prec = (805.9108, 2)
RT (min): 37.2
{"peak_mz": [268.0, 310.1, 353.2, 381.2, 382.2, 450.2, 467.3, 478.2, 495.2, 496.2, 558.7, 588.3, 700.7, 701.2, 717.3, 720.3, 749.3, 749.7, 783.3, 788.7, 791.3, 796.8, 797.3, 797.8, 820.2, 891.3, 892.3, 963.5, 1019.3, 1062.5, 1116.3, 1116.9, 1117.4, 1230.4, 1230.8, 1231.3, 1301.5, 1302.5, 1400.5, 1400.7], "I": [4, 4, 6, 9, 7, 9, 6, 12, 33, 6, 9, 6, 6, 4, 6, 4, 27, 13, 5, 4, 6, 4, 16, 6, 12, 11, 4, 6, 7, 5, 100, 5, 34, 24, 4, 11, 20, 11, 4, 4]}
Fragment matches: 310.1 is b3, 353.2 is a4, 381.2 is b4, 467.3 is a5, 478.2 is b5-NH3, 495.2 is b5, 496.2 is b5 13C, 558.7 is y9^2, 588.3 is y4, 700.7 is y12^2, 717.3 is y5, 720.3 is b7, 749.3 is y13^2, 791.3 is b8, 796.8 is parent-H2O^2, 820.2 is y6, 891.3 is y7, 892.3 is y7 13C, 1019.3 is y8, 1116.3 is y9, 1230.4 is y10, 1301.5 is y11, 1302.5 is y11 13C, 1400.5 is y12
Sequences that fit:
1. LPVANPQACENWLR | 0.99
Chemical formula: C71H111N21O20S | Theoretical neutral mass: 1609.8035 Da | Matched intensity: 71% | Cleavages seen: 10 of 13 | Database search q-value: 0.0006 | Taxon: Homo sapiens | Precursor neutral mass: 1609.807 Da

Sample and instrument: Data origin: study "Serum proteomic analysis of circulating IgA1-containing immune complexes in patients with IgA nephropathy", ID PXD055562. The origin of the sample is Homo sapiens. Peptides were generated by digestion with trypsin. Precursors were fragmented using CID; instrument: LTQ Orbitrap Velos. Fragment masses are of low resolution, good to about 0.5 m/z.